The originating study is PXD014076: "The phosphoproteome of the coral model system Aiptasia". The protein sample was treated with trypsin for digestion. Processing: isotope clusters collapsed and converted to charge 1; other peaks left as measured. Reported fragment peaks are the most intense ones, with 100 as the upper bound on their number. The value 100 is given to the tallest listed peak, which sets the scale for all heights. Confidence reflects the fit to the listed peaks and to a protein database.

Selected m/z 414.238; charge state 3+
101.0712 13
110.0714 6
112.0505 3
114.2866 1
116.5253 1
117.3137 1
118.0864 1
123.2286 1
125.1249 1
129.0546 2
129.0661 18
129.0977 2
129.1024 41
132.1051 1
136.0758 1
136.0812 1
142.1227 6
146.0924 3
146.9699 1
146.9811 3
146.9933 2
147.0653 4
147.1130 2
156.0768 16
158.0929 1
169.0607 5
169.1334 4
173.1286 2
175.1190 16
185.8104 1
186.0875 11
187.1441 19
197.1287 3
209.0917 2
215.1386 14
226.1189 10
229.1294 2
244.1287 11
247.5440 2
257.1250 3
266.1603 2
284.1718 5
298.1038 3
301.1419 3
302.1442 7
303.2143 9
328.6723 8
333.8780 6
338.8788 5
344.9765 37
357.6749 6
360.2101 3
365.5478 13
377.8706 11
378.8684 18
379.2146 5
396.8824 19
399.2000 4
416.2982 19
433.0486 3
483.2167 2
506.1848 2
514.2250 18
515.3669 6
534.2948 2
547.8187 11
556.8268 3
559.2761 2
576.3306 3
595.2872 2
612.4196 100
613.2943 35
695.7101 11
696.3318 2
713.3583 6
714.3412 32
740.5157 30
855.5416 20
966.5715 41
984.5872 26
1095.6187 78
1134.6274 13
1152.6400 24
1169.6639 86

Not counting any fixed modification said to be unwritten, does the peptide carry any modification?
No reportable modification.

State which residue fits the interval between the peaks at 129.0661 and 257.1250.
The interval measures 128.0589 and matches glutamine (Q), residue mass 128.0586.

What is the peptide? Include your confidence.
* AGQEDKPVLKR	99%

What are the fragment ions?
175.1190 = y1, 303.2143 = y2, 416.2982 = y3, 515.3669 = y4, 612.4196 = y5, 740.5157 = y6, 855.5416 = y7, 984.5872 = y8, 556.8268 = y9²⁺, 1169.6639 = y10, 129.0661 = b2, 257.1250 = b3, 158.0929 = y1-NH3, 966.5715 = y8-H2O, 1095.6187 = y9-NH3, 547.8187 = y9-H2O²⁺, 1152.6400 = y10-NH3, 576.3306 = y10-H2O²⁺, 101.0712 = a2, 229.1294 = a3, 169.1334 = internal PV-CO, 186.0875 = internal GQ, 197.1287 = internal PV, 244.1287 = internal DK

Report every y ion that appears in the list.
y1, y2, y3, y4, y5, y6, y7, y8, y9 and y10.